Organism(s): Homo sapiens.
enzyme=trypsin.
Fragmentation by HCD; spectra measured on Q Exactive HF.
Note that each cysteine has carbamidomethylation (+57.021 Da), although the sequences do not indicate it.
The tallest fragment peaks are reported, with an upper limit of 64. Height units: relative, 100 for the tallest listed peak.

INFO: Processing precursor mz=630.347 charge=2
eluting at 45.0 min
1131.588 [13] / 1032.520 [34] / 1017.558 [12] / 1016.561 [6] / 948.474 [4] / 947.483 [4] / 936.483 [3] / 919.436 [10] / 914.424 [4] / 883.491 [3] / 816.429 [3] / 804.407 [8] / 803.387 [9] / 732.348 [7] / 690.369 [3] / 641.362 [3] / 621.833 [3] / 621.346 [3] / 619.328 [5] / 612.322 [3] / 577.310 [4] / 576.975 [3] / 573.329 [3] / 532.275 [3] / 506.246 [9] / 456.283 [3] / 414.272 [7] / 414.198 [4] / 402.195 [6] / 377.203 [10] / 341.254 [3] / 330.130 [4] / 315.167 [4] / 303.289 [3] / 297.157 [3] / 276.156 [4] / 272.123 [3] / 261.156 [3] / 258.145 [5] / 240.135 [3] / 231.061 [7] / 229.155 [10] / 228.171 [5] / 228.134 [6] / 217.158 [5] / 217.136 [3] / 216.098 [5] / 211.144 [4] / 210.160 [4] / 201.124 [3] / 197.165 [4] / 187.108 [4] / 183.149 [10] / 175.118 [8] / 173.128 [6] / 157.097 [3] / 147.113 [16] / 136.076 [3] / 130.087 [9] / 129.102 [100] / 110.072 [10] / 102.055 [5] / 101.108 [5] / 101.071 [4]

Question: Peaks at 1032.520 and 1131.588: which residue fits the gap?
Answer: The match is valine (V): gap 99.068, residue mass 99.068.

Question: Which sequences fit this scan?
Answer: {"KVLDNAIETEK": "99%"}

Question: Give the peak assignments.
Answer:
101.108 → a1
102.055 → imm. E
129.102 → y1-H2O
130.087 → y1-NH3
147.113 → y1
210.160 → b2-H2O
211.144 → b2-NH3
228.171 → b2
258.145 → y2-H2O
276.156 → y2
341.254 → b3
377.203 → y3
414.198 → LDNA internal
456.283 → b4
506.246 → y4
619.328 → y5
621.346 → prec-H2O²⁺
621.833 → prec-NH3²⁺
641.362 → b6
690.369 → y6
804.407 → y7
883.491 → b8
919.436 → y8
1032.520 → y9
1131.588 → y10

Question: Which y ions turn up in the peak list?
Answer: y1, y2, y3, y4, y5, y6, y7, y8, y9 and y10.

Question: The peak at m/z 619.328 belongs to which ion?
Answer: The annotation at m/z 619.328 is y5, which stands for the last 5 residues (IETEK), charge 1+.